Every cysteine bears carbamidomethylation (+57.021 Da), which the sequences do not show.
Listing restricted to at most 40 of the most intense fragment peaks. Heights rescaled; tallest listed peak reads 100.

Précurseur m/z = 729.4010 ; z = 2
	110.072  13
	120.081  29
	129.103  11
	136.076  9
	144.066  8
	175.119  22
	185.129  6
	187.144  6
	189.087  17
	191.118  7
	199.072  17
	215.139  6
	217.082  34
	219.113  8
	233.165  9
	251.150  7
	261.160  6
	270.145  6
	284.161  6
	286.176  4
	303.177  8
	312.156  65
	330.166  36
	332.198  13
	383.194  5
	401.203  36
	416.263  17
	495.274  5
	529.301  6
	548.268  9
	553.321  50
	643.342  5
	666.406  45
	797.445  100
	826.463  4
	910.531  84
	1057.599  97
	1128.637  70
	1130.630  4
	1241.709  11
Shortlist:
  DTLAFLMIHLQR 99%
Modifications: none | Molecular formula: C66H108N18O17S | Mass error: +1.0 ppm | Intensity explained: 95% | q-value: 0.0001 | Organism: Homo sapiens | Residues the ladder does not order: D1-T2
Explained peaks: 175.119 = y(1), 303.177 = y(2), 416.263 = y(3), 553.321 = y(4), 666.406 = y(5), 797.445 = y(6), 910.531 = y(7), 1057.599 = y(8), 529.301 = y(8)²⁺, 1128.637 = y(9), 1241.709 = y(10), 217.082 = b(2), 330.166 = b(3), 401.203 = b(4), 548.268 = b(5), 199.072 = b(2)-H2O, 312.156 = b(3)-H2O, 383.194 = b(4)-H2O, 643.342 = b(6)-H2O, 189.087 = a(2), 185.129 = int. LA, 187.144 = int. TL-CO, 191.118 = int. AF-CO, 215.139 = int. TL, 219.113 = int. AF, 233.165 = int. FL-CO, 251.150 = int. IH, 261.160 = int. FL, 286.176 = int. TLA, 332.198 = int. LAF, 495.274 = int. LMIH, 110.072 = imm H, 120.081 = imm F

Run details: The analysed material came from Homo sapiens. Digestion enzyme: trypsin. MS/MS acquired on Q Exactive. Charge deconvolution was applied to those fragments whose charge was readable.